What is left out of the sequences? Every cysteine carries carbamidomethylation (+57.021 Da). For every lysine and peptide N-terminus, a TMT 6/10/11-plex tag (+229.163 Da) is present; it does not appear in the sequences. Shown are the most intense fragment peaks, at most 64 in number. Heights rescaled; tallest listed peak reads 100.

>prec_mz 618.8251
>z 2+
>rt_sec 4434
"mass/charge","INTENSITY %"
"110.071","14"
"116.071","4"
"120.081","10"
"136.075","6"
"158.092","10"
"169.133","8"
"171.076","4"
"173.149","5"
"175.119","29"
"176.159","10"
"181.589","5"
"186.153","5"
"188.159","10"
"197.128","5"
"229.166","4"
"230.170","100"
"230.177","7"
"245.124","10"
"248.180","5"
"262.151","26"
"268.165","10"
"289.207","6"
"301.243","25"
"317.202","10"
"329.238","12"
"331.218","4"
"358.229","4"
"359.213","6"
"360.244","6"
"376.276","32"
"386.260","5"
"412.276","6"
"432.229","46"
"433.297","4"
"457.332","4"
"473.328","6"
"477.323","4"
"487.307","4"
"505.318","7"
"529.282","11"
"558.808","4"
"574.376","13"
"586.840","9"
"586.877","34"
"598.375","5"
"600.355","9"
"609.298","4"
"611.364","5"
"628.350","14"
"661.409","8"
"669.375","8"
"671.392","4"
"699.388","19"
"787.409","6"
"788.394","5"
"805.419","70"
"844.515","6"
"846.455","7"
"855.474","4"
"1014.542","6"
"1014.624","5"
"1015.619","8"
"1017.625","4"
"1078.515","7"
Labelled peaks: 175.119 [y1+ +R] | 262.151 [y2+ +S] | 609.298 [y5+ +AFE] | 805.419 [y7+ +PV] | 317.202 [b1+ +S] | 432.229 [b2+ +D] | 529.282 [b3+ +P] | 628.350 [b4+ +V] | 699.388 [b5+ +A] | 846.455 [b6+ +F] | 158.092 [y1-NH3+] | 245.124 [y2-NH3+] | 787.409 [y7-H2O+] | 788.394 [y7-NH3+] | 289.207 [a1+] | 600.355 [a4+] | 671.392 [a5+] | 268.165 [internal PVA] | 120.081 [immonium F] | 230.170 [cleaved tag]
ID: SDPVAFESR 0.99
Formula: C51[13C]4H86N13[15N]O18; Calculated mass: 1235.6349 Da; Precursor error: +0.6 ppm; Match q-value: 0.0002; Order not fixed by the main ion series: none

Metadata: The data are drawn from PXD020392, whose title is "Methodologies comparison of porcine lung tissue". Sampled organism(s): Sus scrofa domesticus. Conditions of this sample: material: lung tissue; tmt mix: control and hydrogen sulfide inhalation lung samples; fraction: fraction 4. Digestion enzyme: trypsin. Tandem mass spectra were obtained on Orbitrap Fusion Lumos by means of HCD fragmentation.